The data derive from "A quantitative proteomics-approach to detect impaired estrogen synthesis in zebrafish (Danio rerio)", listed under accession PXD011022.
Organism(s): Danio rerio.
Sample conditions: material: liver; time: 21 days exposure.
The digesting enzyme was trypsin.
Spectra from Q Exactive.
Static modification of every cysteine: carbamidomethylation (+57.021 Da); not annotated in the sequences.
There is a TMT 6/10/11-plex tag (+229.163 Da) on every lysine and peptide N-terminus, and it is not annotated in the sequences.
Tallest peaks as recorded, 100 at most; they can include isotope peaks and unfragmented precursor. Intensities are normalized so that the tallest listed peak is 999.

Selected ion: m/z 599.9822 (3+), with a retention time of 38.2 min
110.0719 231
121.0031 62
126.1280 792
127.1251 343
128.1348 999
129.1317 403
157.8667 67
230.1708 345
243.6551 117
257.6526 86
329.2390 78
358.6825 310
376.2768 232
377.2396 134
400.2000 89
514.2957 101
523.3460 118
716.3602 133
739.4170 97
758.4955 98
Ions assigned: 110.0719 = H immonium; 126.1280 = tag reporter; 127.1251 = tag reporter; 128.1348 = tag reporter; 129.1317 = tag reporter; 230.1708 = intact tag; 257.6526 = b2^2+; 358.6825 = b4^2+; 376.2768 = y1; 377.2396 = b1; 400.2000 = b5-H2O^2+; 514.2957 = b2; 523.3460 = y2; 716.3602 = b4; 739.4170 = y4
Putative peptide: FHSDTIESEFK
Confidence: very strong, 99%
Formula: C76[13C]8H126N16[15N]2O25; Error: -5.7 ppm; Backbone bonds with an ion: 6 of 10; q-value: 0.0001; Protein's organism: Danio rerio; Neutral mass: 1796.925 Da; Order not fixed by the main ion series: S3-D4, T5-E7, S8-E9